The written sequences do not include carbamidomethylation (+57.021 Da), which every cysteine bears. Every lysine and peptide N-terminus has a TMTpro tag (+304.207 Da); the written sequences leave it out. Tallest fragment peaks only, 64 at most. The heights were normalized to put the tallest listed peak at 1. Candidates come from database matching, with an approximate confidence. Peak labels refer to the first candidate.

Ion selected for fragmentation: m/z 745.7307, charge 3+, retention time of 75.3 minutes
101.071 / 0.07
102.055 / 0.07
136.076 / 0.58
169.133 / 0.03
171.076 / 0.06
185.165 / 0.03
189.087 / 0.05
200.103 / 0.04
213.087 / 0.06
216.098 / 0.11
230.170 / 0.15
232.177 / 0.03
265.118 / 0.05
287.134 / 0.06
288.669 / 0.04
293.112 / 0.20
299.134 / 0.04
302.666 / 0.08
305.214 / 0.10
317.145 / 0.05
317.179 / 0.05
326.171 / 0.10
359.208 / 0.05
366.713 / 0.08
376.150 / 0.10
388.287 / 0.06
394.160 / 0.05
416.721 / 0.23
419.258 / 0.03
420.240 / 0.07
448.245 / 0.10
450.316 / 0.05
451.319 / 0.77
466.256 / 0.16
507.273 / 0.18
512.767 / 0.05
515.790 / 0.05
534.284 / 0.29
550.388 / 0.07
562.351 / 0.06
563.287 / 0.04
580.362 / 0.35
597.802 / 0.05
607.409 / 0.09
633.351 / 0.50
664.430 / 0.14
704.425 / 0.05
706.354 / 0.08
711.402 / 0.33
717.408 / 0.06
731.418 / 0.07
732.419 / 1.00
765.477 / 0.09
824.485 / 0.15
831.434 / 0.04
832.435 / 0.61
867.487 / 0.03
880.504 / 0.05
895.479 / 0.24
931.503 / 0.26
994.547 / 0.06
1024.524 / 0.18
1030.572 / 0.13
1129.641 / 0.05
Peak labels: 451.319 y(1) +K, 580.362 y(2) +E, 711.402 y(3) +M, 824.485 y(4) +L, 419.258 b(1) +N, 534.284 b(2) +D, 633.351 b(3) +V, 732.419 b(4) +V, 895.479 b(5) +Y, 1024.524 b(6) +E, 562.351 y(2)-H2O, 704.425 a(4), 867.487 a(5), 171.076 internal TS-H2O, 189.087 internal TS, 200.103 internal QA, 216.098 internal SQ, 265.118 internal YE-CO, 287.134 internal SQA, 293.112 internal YE, 299.134 internal TSQ-H2O, 317.145 internal TSQ, 376.150 internal YET-H2O, 394.160 internal YET, 101.071 imm(Q), 102.055 imm(E), 136.076 imm(Y), 305.214 intact tag
Proposed sequence: NDVVYETSQALMEK (99%)
Modified residues: only the fixed ones; Calculated mass: 2234.1750 Da; Error: -2.1 ppm; Precursor neutral mass: 2234.170 Da; Order not shown by the fragments: T7-A10

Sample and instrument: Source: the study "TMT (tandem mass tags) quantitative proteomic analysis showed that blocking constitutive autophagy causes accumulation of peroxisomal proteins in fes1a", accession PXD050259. The sample is from Arabidopsis thaliana. Sample conditions: material: seedlings; medium: MS solid medium. Proteins were cut into peptides with trypsin. Instrument used: Q Exactive HF. Fragmentation used: HCD.